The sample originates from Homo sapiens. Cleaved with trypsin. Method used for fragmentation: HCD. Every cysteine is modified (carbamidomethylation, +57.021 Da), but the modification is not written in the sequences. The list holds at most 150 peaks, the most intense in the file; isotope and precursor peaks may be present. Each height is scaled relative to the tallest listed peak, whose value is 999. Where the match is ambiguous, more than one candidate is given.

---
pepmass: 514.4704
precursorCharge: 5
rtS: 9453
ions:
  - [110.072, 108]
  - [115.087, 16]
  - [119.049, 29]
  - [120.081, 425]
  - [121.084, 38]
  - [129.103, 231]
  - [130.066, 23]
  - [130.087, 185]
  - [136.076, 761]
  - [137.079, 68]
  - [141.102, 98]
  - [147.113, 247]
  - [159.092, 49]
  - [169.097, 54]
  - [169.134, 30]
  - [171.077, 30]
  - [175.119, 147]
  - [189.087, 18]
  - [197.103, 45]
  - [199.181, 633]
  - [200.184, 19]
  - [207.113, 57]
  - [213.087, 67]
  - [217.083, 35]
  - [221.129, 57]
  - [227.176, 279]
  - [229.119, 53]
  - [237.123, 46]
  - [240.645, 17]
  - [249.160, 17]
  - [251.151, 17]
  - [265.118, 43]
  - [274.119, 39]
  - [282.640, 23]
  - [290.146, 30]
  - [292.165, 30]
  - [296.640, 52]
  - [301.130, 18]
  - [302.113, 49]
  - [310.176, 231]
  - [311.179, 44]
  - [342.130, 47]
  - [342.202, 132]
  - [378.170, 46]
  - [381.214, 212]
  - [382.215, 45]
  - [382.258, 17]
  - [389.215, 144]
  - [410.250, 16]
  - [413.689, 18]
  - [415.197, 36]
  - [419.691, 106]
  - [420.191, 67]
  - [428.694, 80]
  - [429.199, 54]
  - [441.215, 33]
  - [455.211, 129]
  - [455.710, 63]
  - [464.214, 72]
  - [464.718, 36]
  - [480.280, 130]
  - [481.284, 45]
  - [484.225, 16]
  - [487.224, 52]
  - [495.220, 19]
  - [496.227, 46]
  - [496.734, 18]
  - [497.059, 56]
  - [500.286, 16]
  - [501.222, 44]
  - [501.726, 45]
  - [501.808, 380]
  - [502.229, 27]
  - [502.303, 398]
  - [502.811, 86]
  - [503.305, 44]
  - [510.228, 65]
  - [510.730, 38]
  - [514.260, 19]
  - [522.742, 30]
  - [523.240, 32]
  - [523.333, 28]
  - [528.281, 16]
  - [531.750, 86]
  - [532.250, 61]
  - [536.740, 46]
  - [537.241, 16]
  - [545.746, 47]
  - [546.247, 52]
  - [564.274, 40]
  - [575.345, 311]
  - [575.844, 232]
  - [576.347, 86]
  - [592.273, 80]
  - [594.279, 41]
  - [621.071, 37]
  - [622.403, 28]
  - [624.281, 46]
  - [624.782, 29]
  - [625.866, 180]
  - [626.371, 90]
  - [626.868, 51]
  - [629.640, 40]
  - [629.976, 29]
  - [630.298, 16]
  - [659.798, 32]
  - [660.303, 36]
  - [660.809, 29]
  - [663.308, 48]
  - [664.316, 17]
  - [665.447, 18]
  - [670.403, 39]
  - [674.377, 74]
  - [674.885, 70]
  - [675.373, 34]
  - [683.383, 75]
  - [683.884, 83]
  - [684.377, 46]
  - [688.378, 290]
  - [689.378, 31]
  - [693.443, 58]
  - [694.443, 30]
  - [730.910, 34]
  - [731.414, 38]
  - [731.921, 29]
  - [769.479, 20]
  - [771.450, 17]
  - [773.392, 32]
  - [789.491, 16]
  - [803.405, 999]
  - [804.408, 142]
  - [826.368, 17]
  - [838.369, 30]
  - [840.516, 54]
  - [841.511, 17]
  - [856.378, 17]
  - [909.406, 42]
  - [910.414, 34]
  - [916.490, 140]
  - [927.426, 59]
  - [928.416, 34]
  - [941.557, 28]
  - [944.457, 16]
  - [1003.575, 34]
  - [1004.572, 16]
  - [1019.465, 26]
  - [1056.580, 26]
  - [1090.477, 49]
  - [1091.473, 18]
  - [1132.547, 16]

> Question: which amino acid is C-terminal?
Lysine [K].

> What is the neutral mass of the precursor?
2567.316 Da, where the mass equals 5 times (m/z − 1.00728).

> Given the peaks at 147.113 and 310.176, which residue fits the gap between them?
For a gap of 163.063, the match is tyrosine (Y), with residue mass 163.063.

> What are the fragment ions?
147.11 y(1) +K | 310.18 y(2) +Y | 381.21 y(3) +A | 480.28 y(4) +V | 240.65 y(4)(2+) | 789.49 y(7) +PVI | 501.81 y(9)(2+) +GR | 575.35 y(10)(2+) +F | 625.87 y(11)(2+) +T | 683.38 y(12)(2+) +D | 169.10 b(2) +AP | 663.31 b(6) | 826.37 b(7) +Y | 413.69 b(7)(2+) | 927.43 b(8) +T | 464.21 b(8)(2+) | 1090.48 b(9) +Y | 545.75 b(9)(2+) | 659.80 b(11)(2+) +LD | 129.10 y(1)-H2O | 130.09 y(1)-NH3 | 292.17 y(2)-H2O | 674.38 y(12)-H2O(2+) | 730.91 y(13)-H2O(2+) | 731.41 y(13)-NH3(2+) | 909.41 b(8)-H2O | 455.21 b(8)-H2O(2+) | 536.74 b(9)-H2O(2+) | 141.10 a(2) | 189.09 int. DT-CO | 213.09 int. PD | 217.08 int. DT | 229.12 int. LD | 237.12 int. YT-CO | 251.15 int. LH | 265.12 int. YT | 301.13 int. HY | 342.13 int. PDE | 410.25 int. GRPV | 495.22 int. DELH | 592.27 int. PDELH | 110.07 immonium H | 120.08 immonium F | 136.08 immonium Y | 121.08 immonium F 13C | 137.08 immonium Y 13C | 311.18 y(2) 13C | 382.22 y(3) 13C | 455.71 b(8)-H2O(2+) 13C | 464.72 b(8)(2+) 13C | 481.28 y(4) 13C | 537.24 b(9)-H2O(2+) 13C | 546.25 b(9)(2+) 13C | 575.84 y(10)(2+) 13C | 576.35 y(10)(2+) 13C2 | 626.37 y(11)(2+) 13C | 626.87 y(11)(2+) 13C2 | 660.30 b(11)(2+) 13C | 660.81 b(11)(2+) 13C2 | 664.32 b(6) 13C | 674.89 y(12)-H2O(2+) 13C | 683.88 y(12)(2+) 13C | 731.92 y(13)-NH3(2+) 13C | 910.41 b(8)-H2O 13C | 1091.47 b(9) 13C

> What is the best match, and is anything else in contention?
#1 APDELHYTYLDTFGRPVIVAYK 99%